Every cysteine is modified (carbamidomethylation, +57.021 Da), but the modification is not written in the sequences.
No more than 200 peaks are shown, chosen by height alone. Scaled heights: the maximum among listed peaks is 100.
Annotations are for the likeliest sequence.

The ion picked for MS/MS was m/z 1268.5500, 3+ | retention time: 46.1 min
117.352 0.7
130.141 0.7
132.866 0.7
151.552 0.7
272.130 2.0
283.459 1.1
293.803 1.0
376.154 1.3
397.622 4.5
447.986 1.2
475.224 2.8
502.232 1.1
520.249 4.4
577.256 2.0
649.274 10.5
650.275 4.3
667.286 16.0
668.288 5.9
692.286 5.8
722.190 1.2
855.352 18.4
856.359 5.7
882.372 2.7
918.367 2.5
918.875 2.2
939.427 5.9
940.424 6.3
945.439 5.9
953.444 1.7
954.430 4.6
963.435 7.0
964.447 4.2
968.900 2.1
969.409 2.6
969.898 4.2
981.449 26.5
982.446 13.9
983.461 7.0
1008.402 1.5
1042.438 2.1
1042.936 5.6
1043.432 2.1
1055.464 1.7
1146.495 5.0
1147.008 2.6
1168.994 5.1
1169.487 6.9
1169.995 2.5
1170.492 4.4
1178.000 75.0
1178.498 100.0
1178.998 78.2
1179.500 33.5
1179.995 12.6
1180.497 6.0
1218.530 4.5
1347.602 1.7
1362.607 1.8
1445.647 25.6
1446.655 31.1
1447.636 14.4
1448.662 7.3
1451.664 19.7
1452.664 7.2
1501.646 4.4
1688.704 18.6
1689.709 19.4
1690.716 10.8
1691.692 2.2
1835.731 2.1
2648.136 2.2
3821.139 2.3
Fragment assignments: y5 = 577.26 | y6 +D = 692.29 | y7 +Y = 855.35 | y8 +V = 954.43 | y9 +T = 1055.46 | y10 +Y = 1218.53 | y11 +E = 1347.60 | y14 +PED = 1688.70 | y15 +M[+15.9949] = 1835.73 | y15²⁺ = 918.37 | y16²⁺ +T = 968.90 | y17²⁺ +F = 1042.44 | y20²⁺ +GDV = 1178.00 | y20-H2O²⁺ = 1168.99 | GDV internal = 272.13 | y7 isotope = 856.36 | y15²⁺ isotope = 918.88 | y16²⁺ isotope = 969.41 | y20-H2O²⁺ isotope = 1169.49 | y20-H2O²⁺ 2nd isotope = 1170.00 | y20-H2O²⁺ 3rd isotope = 1170.49 | y20²⁺ isotope = 1178.50 | y20²⁺ 2nd isotope = 1179.00 | y20²⁺ 3rd isotope = 1179.50 | y14 isotope = 1689.71 | y14 2nd isotope = 1690.72
Possible identities:
1. DYTAECKPQVTRGDVFTM[+15.9949]PEDEYTVYDDGEEK (0.90)
Modifications: oxidation on M18; Elemental formula: C162H239N39O63S2; Cleavages seen: 12 of 31; Organism: Homo sapiens; Order not fixed by the main ion series: D1-R12, G13-V15, P19-D21, D28-K32

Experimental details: The biological material was derived from Homo sapiens. Spectra were acquired by HCD fragmentation.